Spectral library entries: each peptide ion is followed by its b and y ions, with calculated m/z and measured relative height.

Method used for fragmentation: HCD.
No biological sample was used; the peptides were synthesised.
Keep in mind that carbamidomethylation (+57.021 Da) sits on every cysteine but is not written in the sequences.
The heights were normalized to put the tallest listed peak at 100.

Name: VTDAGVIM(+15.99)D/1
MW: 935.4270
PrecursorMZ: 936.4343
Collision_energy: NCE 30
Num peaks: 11
201.123 9 b2
281.080 82 y2
316.150 16 b3
387.187 8 b4
394.164 100 y3
444.209 95 b5
493.233 5 y4
543.277 70 b6
550.254 6 y5
621.291 6 y6
656.361 14 b7

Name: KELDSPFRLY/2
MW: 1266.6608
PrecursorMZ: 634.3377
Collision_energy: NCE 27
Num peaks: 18
182.081 4 y1
258.145 13 b2
295.165 3 y2
371.229 18 b3
391.713 2 y6++
451.266 4 y3
486.256 43 b4
487.259 24 b8++
543.801 21 b9++
573.288 11 b5
598.335 3 y4
695.388 49 y5
782.420 98 y6
817.409 2 b7
897.446 54 y7
973.510 2 b8
1010.531 100 y8
1139.573 82 y9

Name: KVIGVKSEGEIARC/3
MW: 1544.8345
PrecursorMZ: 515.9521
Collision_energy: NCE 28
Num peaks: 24
179.048 4 y1
228.171 9 b2
260.139 1 y4++
335.150 2 y2
341.255 6 b3
398.276 2 b4
406.187 11 y3
421.261 3 b8++
497.345 7 b5
514.293 3 b10++
519.271 12 y4
525.256 15 y9++
570.835 3 b11++
574.790 4 y10++
603.301 29 y11++
625.440 3 b6
648.313 4 y5
659.843 100 y12++
705.335 17 y6
709.377 43 y13++
834.377 6 y7
921.409 14 y8
1049.504 3 y9
1205.594 1 y11